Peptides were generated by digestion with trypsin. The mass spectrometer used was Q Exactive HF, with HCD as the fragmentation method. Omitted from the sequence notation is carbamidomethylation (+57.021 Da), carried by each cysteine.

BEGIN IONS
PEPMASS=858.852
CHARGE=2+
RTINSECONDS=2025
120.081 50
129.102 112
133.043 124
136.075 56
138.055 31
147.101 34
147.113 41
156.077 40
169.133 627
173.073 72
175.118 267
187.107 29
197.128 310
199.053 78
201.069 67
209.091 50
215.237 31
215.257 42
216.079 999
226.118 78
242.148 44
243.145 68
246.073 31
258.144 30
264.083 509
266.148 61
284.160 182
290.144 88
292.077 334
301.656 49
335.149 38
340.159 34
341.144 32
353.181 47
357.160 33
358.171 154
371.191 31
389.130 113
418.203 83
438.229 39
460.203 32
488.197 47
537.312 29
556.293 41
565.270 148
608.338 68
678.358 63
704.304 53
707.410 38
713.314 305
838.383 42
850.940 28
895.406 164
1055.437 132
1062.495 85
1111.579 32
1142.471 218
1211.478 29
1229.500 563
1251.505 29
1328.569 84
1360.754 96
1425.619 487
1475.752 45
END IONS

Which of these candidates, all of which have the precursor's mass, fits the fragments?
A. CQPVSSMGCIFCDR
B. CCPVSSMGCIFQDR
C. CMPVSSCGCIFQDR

C - CMPVSSCGCIFQDR.

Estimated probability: 0.99
Assigned peaks: y1 175.118, y2 290.144, y3 418.203, y4 565.270, y5 678.358, y6 838.383, y7 895.406, y8 1055.437, y9 1142.471, y10 1229.500, y11 1328.569, y12 1425.619, y12²⁺ 713.314, b2 292.077, b3 389.130, b4 488.197, y10-H2O 1211.478, y12-H2O²⁺ 704.304, a1 133.043, a2 264.083, a4 460.203, int. PV-CO 169.133, int. VS 187.107, int. PV 197.128, int. PVS-H2O 266.148, int. PVS 284.160, int. PVSS 371.191, Imm-F 120.081